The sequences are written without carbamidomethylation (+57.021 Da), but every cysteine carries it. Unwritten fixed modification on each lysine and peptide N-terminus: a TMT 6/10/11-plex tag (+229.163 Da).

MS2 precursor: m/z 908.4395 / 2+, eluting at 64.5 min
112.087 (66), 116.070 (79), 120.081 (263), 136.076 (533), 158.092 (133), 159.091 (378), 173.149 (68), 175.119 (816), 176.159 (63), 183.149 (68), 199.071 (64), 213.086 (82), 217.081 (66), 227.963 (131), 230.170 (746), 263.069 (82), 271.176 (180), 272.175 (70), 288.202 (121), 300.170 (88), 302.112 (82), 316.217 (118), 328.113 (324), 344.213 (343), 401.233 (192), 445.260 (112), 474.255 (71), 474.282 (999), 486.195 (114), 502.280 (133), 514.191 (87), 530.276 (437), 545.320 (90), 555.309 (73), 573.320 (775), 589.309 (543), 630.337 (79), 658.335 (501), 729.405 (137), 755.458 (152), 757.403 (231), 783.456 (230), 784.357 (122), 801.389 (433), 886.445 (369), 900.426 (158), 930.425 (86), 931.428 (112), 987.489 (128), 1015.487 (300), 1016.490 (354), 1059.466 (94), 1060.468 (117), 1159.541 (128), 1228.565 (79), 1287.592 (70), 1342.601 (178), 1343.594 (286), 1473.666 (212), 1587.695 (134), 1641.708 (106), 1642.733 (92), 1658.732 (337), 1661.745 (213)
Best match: NGEQVEEPDDWLR [high, 99%]
Chemical formula: C75[13C]4H119N20[15N]O28; Share of listed intensity explained: 67%; Cleavages seen: 11 of 12; From protein: Glycogen phosphorylase (Glyp, Q9XTL9); Protein's organism: Drosophila melanogaster; Precursor neutral mass: 1814.864 Da
Annotated peaks:
y1 175.119
y2 288.202
y3 474.282
y4 589.309
y6 801.389
y7 930.425
y8 1059.466
b1 344.213
b2 401.233
b3 530.276
b4 658.335
b5 757.403
b6 886.445
b7 1015.487
b10 1342.601
y1-NH3 158.092
y2-NH3 271.176
y6-NH3 784.357
a1 316.217
a3 502.280
a4 630.337
a5 729.405
a7 987.489
internal PD 213.086
internal WL-CO 272.175
internal WL 300.170
internal DW 302.112
internal PDD 328.113
internal PDDW 514.191
imm. R-NH3 112.087
imm. W 159.091
cleaved tag 230.170
b7 13C 1016.490
y8 13C 1060.468
b10 13C 1343.594

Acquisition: organism=Drosophila melanogaster. Sample details: material: embryos; time: 18-24 h after egg laying; extract: anti-HA immunoprecipitation; mixed conditions: BRWD3-HA IP and Oregon-R control IP, 3 replicates each. Cleaved with trypsin. MS/MS on Orbitrap Fusion, fragmentation by HCD.